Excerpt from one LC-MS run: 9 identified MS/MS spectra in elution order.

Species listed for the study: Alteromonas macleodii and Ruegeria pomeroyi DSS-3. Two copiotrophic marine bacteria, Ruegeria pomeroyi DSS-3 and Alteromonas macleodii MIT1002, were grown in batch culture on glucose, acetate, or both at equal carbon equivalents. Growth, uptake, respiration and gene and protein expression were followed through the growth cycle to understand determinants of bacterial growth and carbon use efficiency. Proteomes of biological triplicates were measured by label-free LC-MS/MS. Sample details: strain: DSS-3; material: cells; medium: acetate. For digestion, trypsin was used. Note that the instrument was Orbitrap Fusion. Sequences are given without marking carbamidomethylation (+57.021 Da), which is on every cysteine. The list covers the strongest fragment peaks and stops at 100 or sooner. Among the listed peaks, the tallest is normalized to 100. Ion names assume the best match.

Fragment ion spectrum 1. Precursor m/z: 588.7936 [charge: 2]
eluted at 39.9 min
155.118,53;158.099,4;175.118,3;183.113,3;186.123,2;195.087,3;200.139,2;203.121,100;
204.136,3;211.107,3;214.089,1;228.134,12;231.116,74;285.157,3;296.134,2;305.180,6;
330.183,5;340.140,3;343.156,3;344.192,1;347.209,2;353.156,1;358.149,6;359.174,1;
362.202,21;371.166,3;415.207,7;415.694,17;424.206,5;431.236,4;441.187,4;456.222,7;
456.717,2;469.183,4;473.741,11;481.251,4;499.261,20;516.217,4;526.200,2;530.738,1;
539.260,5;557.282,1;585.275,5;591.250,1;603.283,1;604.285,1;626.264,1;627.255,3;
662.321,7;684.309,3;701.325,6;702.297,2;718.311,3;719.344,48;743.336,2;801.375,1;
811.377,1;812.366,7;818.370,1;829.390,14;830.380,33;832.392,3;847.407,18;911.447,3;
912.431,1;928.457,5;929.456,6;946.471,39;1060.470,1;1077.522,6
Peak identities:
203.121	a2
231.116	b2
719.344	y7
946.471	y9
830.380	y8-17
362.202	y4
499.261	y5
847.407	y8
415.694	y8-17(2+)
829.390	y8-18
228.134	internal-VQ
473.741	y9(2+)
662.321	y6
1077.522	y10
358.149	internal-GYH
929.456	y9-17
305.180	y3
330.183	b3
928.457	y9-18
539.260	y10(2+)
424.206	y8(2+)
481.251	y5-18
195.087	internal-HG
285.157	internal-VQG
204.136	y2
200.139	internal-VQ-28
296.134	internal-HGT
186.123	y2-18
344.192	y4-18
359.174	internal-MVQ
353.156	internal-HGTG
Hits:
#1 VMVQGYHGTGK: 99%

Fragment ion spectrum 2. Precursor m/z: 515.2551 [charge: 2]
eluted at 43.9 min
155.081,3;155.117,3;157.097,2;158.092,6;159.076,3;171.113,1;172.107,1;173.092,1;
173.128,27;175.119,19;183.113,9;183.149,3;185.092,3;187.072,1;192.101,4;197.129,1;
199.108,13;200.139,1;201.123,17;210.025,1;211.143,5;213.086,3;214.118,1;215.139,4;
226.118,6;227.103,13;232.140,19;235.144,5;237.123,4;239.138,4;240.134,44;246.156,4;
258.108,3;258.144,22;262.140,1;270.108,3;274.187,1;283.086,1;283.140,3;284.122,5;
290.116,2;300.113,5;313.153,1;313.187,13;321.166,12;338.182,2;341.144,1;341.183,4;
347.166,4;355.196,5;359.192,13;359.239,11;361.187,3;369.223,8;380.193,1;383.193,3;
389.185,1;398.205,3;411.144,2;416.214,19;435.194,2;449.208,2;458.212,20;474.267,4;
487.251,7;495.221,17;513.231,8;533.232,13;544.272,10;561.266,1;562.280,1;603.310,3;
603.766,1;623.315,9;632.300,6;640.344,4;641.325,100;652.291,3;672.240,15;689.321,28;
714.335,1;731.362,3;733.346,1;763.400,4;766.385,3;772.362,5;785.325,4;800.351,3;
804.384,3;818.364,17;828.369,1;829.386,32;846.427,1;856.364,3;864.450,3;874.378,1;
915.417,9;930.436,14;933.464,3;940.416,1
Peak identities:
641.325	y7
240.134	b3-18
829.386	y9
173.128	a2
258.144	b3
416.214	y4
495.221	internal-PGAGPD
201.123	b2
930.436	y10
359.192	y3
321.166	y7(2+)
544.272	y6
623.315	y7-18
183.113	b2-18
487.251	y5
226.118	internal-PGA
772.362	y8
341.183	y3-18
283.140	internal-PGAG
155.081	internal-PG
361.187	a4
159.076	internal-TG
213.086	internal-PD
270.108	internal-GPD
398.205	y4-18
185.092	internal-PD-28
290.116	internal-TGM
341.144	internal-AGPD
262.140	y2
389.185	b4
380.193	internal-PGAGP
Hits:
#1 VTGMPGAGPDK: 99%

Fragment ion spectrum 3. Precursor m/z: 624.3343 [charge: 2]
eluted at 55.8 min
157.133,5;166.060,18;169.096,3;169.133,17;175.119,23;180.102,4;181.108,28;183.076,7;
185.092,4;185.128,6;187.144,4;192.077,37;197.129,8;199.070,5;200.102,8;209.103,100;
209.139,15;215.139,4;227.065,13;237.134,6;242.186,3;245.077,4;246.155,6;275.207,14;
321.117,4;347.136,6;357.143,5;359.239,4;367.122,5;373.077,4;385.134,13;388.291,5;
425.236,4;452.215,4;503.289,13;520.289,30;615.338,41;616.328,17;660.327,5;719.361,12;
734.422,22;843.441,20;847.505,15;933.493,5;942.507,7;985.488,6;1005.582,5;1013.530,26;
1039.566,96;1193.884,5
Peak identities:
209.103	b2
1039.566	y9
615.338	y5
520.289	y9(2+)
181.108	a2
175.119	y1
843.441	y7
169.133	internal-PV-28
197.129	internal-PV
942.507	y8
425.236	internal-PVLD
Hits:
#1 AHPVLDHGFVR: 99%

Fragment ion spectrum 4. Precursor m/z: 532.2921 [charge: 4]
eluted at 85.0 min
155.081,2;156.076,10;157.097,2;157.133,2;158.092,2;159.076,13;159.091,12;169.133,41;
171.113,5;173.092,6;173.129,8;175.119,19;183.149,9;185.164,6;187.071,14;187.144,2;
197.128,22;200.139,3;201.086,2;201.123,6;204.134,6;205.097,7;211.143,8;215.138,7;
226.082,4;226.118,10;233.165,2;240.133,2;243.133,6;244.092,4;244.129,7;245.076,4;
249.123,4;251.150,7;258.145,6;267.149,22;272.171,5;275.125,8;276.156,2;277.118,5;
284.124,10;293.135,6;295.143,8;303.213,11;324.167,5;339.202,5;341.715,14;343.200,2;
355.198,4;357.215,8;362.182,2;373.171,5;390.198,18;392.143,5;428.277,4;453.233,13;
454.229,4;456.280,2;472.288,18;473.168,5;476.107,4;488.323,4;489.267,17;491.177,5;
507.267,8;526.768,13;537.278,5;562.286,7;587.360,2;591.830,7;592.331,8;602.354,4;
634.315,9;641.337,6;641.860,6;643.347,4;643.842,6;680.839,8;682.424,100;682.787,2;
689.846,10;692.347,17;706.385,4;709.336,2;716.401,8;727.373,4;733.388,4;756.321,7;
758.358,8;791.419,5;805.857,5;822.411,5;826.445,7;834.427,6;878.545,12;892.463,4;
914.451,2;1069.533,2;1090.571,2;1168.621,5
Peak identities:
390.198	y3
489.267	y4
226.118	b2-18
592.331	b11(2+) iso1
716.401	y6
357.215	b3
244.129	b2
591.830	b11(2+)
258.145	y2-18
339.202	b3-18
373.171	y3-17
602.354	y5
276.156	y2
456.280	b4
Hits:
#1 DKLVSSEVRPAVENLVNEK: 90%
Likely co-fragmented peptide: GEPVPLPSLR [z=2] - y1 175.119, b2 187.071, b3 284.124, y4 472.288, y6 682.424, y8 878.545

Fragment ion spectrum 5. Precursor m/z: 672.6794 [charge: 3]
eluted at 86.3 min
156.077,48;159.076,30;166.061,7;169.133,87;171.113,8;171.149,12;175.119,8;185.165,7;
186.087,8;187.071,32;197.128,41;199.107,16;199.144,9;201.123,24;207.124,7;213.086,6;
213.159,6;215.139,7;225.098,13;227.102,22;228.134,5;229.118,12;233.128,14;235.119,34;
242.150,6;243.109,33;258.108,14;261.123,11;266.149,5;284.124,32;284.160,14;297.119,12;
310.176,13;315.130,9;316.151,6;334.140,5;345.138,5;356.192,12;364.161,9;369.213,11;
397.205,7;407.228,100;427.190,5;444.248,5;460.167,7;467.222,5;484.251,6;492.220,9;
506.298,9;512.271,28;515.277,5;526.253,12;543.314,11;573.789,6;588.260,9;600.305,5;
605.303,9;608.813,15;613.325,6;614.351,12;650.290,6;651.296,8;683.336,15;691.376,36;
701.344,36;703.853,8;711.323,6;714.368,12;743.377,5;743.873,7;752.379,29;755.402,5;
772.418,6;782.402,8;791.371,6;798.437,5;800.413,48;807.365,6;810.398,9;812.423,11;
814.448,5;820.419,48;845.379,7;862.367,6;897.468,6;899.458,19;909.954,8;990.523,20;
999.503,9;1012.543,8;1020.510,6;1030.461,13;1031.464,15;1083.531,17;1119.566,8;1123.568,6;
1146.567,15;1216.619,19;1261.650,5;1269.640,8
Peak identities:
407.228	y3
800.413	b8
820.419	y7
701.344	b7
691.376	y6
187.071	b2
284.124	internal-PEG
159.076	a2
990.523	y9
1216.619	y11
1083.531	b11
683.336	b7-18
608.813	y11(2+)
258.108	b3
310.176	y2
297.119	internal-EGQ-18
526.253	internal-PEGIE
506.298	y4
588.260	b6
315.130	internal-EGQ
1119.566	y10
782.402	b8-18
460.167	b5
397.205	internal-PEGI
897.468	b9
772.418	a8
444.248	internal-SDKL
600.305	y11-17(2+)
345.138	b4
Hits:
#1 DAASDKLVPEGIEGQVPYK: 99%

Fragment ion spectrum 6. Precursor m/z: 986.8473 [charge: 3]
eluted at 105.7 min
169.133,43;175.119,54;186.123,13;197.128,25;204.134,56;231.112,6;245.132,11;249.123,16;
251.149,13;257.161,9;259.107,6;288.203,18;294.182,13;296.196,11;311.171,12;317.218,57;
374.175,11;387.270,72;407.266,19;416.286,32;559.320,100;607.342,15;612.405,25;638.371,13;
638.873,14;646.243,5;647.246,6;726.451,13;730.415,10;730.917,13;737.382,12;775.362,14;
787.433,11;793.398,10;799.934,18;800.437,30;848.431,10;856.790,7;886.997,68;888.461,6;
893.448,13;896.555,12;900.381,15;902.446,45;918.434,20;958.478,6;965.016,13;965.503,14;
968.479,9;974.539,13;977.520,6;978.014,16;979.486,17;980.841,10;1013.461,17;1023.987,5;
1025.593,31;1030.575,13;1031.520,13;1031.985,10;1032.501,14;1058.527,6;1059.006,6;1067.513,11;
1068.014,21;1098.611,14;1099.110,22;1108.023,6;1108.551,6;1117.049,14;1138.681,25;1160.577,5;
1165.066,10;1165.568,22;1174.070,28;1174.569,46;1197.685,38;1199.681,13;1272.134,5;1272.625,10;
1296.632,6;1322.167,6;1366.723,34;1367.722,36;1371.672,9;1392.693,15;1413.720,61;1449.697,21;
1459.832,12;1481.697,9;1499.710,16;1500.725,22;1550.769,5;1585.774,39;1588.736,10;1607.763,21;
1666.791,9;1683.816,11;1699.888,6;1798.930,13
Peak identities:
317.218	y3
204.134	y2
1174.569	b22(2+) iso1
416.286	y4
1025.593	y10
1174.070	b22(2+)
1138.681	y11
612.405	y6
1500.725	b14 iso1
1099.110	y21(2+) iso1
1165.568	b22-17(2+)
1068.014	b20(2+) iso1
1013.461	b9
1499.710	b14
249.123	a2
900.381	b8
1098.611	y21(2+)
1117.049	b21(2+)
638.873	y12(2+) iso1
726.451	y7
730.917	y14(2+) iso1
638.371	y12(2+)
965.016	y19-17(2+)
186.123	y2-18
896.555	y9
1459.832	y14
311.171	internal-VNP
1067.513	b20(2+)
787.433	y15(2+)
1683.816	b16
296.196	internal-PVV
980.841	p-18(3+)
1031.985	b19(2+)
730.415	y14(2+)
1272.625	b24(2+) iso1
1165.066	b22-18(2+)
1666.791	b16-17
1481.697	b14-18
259.107	b2-18
958.478	b18-18(2+)
1296.632	b12-18
1059.006	b20-17(2+)
1272.134	b24(2+)
646.243	b6-18
Hits:
#1 EFDGNTVHLSLTANPSHLEAVNPVVLGK: 99%

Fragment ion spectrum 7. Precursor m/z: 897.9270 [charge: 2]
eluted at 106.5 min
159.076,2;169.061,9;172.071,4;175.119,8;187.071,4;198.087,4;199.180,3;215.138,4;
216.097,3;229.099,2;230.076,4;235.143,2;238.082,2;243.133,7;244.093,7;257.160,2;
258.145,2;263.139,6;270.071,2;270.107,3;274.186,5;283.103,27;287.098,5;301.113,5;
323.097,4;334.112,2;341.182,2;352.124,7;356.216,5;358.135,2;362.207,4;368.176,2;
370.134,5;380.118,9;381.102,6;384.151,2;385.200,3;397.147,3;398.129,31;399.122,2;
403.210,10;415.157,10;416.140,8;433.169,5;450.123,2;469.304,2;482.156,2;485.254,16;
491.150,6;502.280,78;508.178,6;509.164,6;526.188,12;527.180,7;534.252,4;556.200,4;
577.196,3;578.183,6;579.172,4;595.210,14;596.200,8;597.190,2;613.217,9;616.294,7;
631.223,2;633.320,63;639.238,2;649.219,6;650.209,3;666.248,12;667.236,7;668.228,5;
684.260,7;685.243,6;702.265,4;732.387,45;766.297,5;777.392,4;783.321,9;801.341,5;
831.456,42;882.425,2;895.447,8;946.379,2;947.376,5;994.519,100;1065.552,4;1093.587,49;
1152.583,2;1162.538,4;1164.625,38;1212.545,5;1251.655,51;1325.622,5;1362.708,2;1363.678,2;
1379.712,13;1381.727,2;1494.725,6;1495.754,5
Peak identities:
994.519	y8
502.280	y4
633.320	y5
1251.655	y11
1093.587	y9
732.387	y6
831.456	y7
1164.625	y10
398.129	b4-18
283.103	b3-18
485.254	y4-17
1379.712	y12
526.188	b5-18
415.157	internal-GNDQ
169.061	b2-18
613.217	b6-18
783.321	b8-18
416.140	b4
244.093	internal-DQ
616.294	y5-17
684.260	b7-18
685.243	b7-17
263.139	internal-VY
301.113	b3
287.098	internal-GND
947.376	b9-17
274.186	y2
801.341	b8
187.071	b2
230.076	internal-ND
362.207	internal-VYV
702.265	b7
172.071	internal-GN
198.087	internal-QS-18
1162.538	b11
385.200	internal-PMR
216.097	internal-QS
258.145	internal-SAV
229.099	internal-MP
257.160	y2-17
159.076	a2
358.135	internal-NDQ
946.379	b9-18
235.143	internal-VY-28
Hits:
#1 EGNDQSAVYVVMPMRV: 99%

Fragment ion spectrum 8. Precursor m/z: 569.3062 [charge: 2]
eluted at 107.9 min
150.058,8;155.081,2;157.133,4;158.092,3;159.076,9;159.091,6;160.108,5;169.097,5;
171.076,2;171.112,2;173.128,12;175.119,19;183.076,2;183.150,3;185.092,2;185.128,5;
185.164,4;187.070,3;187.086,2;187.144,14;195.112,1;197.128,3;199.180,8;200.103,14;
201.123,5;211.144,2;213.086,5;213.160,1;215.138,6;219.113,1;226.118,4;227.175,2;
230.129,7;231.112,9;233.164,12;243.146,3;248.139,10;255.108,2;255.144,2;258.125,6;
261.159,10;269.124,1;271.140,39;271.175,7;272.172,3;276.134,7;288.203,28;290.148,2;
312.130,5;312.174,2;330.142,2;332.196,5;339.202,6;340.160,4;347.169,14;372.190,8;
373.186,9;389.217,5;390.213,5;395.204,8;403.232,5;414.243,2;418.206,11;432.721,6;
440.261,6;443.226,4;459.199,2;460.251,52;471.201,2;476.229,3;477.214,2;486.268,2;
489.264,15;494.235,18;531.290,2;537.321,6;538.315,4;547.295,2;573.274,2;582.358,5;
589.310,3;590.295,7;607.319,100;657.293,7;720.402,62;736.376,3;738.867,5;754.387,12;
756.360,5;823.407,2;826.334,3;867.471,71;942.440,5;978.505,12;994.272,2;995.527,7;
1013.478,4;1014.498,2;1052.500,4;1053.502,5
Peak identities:
607.319	y5
867.471	y7
720.402	y6
460.251	y4
271.140	b3
288.203	y2
489.264	y8-18(2+)
347.169	internal-AQF
200.103	internal-AQ
978.505	y8-17
233.164	internal-FL-28
418.206	b4
248.139	internal-QF-28
261.159	internal-FL
590.295	y5-17
995.527	y8
276.134	internal-QF
271.175	y2-17
390.213	a4
403.232	y3
389.217	internal-QFL
443.226	y4-17
589.310	y5-18
243.146	a3
531.290	b5
Hits:
#1 AAQFLFGDRL: 99%
Likely co-fragmented peptide: SLFSSTAAWVTDEHR [z=3] - y1 175.119, b2 201.123, y5 657.293, y6 756.360, y7 942.440, y8 1013.478

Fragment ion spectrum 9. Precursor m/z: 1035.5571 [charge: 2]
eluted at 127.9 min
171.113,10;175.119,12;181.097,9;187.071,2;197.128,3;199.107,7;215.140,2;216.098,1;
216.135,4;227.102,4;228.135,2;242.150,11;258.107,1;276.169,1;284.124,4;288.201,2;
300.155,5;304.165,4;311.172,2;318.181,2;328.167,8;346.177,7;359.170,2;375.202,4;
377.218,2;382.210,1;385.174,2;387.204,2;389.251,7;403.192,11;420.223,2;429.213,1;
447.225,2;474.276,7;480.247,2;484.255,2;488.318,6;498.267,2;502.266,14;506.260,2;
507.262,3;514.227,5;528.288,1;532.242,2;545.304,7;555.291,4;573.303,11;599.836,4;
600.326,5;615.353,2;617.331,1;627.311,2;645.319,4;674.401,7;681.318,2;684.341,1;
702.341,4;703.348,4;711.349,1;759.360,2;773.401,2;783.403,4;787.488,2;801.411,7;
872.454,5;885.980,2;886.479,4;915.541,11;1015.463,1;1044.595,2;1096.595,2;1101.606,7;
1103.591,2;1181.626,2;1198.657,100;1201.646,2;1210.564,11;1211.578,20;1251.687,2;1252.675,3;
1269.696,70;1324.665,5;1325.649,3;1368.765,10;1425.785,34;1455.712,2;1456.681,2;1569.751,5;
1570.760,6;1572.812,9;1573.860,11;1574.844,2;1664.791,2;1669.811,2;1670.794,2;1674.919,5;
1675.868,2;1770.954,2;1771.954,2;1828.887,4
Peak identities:
1198.657	y11
1269.696	y12
1425.785	y14
502.266	internal-PTFGV
175.119	y1
573.303	internal-PTFGVA
915.541	y8
242.150	internal-GAL
1368.765	y13
171.113	b2
181.097	internal-PT-18
328.167	internal-PTF-18
199.107	internal-PT
346.177	internal-PTF
389.251	y3
674.401	y5
801.411	b8
1101.606	y10
488.318	y4
300.155	b3
872.454	b9
227.102	internal-EP
284.124	internal-GEP
645.319	b6
304.165	internal-FGV
599.836	y11(2+)
783.403	b8-18
375.202	internal-FGVA
702.341	b7
197.128	internal-TL-18
1252.675	y12-17
1251.687	y12-18
480.247	b5-18
187.071	internal-GE
1771.954	y17 iso1
387.204	internal-WVT
385.174	internal-GEPT
228.135	internal-GVA
627.311	b6-18
288.201	y2
1770.954	y17
787.488	y6
215.140	internal-TL
885.980	y17(2+)
1181.626	y11-17
258.107	internal-EGA
617.331	a6
684.341	b7-18
Hits:
#1 LGEPTFGVAPGEGALWVTLR: 99%